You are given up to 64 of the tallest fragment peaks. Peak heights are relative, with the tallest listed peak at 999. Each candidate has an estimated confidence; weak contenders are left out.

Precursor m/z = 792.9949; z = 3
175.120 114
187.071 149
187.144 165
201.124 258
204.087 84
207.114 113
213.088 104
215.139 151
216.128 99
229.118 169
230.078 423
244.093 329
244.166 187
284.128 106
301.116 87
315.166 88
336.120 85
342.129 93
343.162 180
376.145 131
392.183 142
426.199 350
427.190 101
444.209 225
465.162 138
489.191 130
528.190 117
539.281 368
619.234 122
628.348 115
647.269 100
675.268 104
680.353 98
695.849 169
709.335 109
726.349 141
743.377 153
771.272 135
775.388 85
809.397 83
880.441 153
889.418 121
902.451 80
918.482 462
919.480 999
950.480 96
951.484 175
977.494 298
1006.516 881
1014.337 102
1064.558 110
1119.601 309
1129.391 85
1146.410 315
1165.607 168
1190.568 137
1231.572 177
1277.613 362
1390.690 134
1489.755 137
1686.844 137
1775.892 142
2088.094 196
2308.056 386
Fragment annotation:
376.145 → y4
619.234 → y7
1146.410 → y12
230.078 → b2
343.162 → b3
444.209 → b4
743.377 → b6
1231.572 → b11
244.093 → y2-H2O
301.116 → y3-H2O
1129.391 → y12-NH3
426.199 → b4-H2O
427.190 → b4-NH3
539.281 → b5-H2O
726.349 → b6-NH3
315.166 → a3
342.129 → int(PDE)
Top candidate: DNLTLWTSDNAPDEGEGGEGGEN, 90%
Modifications: none
Precursor mass error: +0.1 ppm
Cleavages seen: 7 of 22
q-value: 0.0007
Stretches of unproven order: D1-N2, L5-W6, T7-A11, P12-E16, G17-E19, G20-N23

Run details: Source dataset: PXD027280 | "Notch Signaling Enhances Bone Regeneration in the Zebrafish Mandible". organism=Danio rerio. Proteins were proteolysed with trypsin. Instrument: Q Exactive HF. Where isotope peaks gave a fragment's charge, it was converted to its singly charged m/z.